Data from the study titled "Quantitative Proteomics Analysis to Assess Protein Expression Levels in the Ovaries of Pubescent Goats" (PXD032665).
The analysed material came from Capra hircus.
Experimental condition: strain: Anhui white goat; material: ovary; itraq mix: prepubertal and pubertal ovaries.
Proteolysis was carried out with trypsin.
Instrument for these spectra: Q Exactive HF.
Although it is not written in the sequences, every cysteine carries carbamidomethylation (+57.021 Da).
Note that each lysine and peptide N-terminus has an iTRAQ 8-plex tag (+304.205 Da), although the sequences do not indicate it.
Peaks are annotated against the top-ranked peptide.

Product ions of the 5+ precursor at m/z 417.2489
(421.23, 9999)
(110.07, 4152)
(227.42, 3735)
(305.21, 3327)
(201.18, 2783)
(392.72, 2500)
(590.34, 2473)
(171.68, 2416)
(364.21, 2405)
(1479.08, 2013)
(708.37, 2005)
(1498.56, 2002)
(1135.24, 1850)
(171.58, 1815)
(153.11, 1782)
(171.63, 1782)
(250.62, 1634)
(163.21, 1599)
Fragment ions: 590.34 b3 +EGV, 364.21 b4^2 +H, 392.72 b5^2 +G, 421.23 b6^2 +G, 110.07 immonium H, 305.21 intact tag
Best match: EGVHGGMINKK
Chance of being right: 90%
Modified residues: only the fixed ones; Chemical formula: C70[13C]21H156N25[15N]3O24S; Calculated mass: 2081.2184 Da; Explained intensity: 49%; Backbone bonds with an ion: 4 of 10; Observed mass: 2081.208 Da; Order not shown by the fragments: E1-V3, M7-K11